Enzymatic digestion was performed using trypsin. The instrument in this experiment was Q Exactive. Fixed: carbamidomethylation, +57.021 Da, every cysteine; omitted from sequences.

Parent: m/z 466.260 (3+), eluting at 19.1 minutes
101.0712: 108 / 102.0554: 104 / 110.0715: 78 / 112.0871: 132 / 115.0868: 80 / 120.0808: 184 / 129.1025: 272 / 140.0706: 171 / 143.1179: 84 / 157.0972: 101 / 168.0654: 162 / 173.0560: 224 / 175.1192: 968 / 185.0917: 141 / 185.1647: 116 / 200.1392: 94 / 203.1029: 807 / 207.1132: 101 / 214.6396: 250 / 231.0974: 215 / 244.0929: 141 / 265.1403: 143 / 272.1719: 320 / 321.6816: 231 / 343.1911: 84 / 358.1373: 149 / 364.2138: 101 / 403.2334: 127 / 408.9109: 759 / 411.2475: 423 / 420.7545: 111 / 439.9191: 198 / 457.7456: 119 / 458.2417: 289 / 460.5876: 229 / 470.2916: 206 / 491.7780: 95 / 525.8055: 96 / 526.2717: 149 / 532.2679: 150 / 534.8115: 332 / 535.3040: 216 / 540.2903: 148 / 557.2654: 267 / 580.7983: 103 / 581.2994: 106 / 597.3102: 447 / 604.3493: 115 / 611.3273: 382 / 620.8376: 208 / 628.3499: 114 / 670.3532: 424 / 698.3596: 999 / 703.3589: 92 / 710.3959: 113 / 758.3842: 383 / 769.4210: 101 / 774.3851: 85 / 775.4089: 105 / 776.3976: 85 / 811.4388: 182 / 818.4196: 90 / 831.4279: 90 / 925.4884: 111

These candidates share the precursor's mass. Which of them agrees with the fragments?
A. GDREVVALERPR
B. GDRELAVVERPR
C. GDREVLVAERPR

(C)
Matched fragment ions of the b and y series: 8 for A, 6 for B and 12 for C.

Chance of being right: 99%
Fragment assignments:
mz,ion
175.1192,y1
272.1719,y2
214.6396,y3(2+)
628.3499,y5
364.2138,y6(2+)
420.7545,y7(2+)
470.2916,y8(2+)
534.8115,y9(2+)
408.9109,y10(3+)
173.0560,b2
557.2654,b5
670.3532,b6
769.4210,b7
411.2475,y3-NH3
540.2903,y4-NH3
611.3273,y5-NH3
710.3959,y6-NH3
525.8055,y9-H2O(2+)
604.3493,y10-NH3(2+)
460.5876,precursor-NH3(3+)
102.0554,imm(E)
112.0871,imm(R-NH3)
Further peaks fit a co-eluting peptide: TEDGANITADHVR [z=3] - b2 231.0974, y4 526.2717, y5 597.3102, y6 698.3596, y7 811.4388, y8 925.4884